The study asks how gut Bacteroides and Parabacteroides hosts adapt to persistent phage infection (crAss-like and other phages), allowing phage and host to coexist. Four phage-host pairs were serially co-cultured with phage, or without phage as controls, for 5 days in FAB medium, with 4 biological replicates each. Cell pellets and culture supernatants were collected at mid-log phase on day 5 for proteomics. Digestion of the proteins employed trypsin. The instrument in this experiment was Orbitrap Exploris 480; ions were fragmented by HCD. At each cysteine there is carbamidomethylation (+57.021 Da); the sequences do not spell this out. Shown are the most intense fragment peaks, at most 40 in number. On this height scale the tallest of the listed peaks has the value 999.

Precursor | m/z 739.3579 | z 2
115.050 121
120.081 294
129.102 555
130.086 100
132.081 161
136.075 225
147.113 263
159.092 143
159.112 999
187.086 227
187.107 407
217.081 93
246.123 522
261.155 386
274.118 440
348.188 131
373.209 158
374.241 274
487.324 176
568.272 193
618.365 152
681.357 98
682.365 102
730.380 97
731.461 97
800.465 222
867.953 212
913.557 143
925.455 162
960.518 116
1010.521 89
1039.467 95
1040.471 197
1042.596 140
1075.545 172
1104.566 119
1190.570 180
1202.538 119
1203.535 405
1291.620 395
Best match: SVTDDNDLMIINK 0.90
Chemical formula: C61H104N16O24S
Calculated mass: 1476.7130 Da
Error: -8.0 ppm
Share of listed intensity explained: 46%
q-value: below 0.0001
Precursor neutral mass: 1476.701 Da
Residues whose order the peaks leave open: S1-V2, N6-L8
Peak assignments:
| m/z | ion |
|---|---|
| 129.10 | y(1)-H2O |
| 130.09 | y(1)-NH3 |
| 147.11 | y(1) |
| 159.11 | a(2) |
| 187.11 | b(2) |
| 217.08 | int(TD) |
| 261.16 | y(2) |
| 374.24 | y(3) |
| 487.32 | y(4) |
| 618.37 | y(5) |
| 960.52 | y(8) |
| 1075.55 | y(9) |
| 1190.57 | y(10) |
| 1291.62 | y(11) |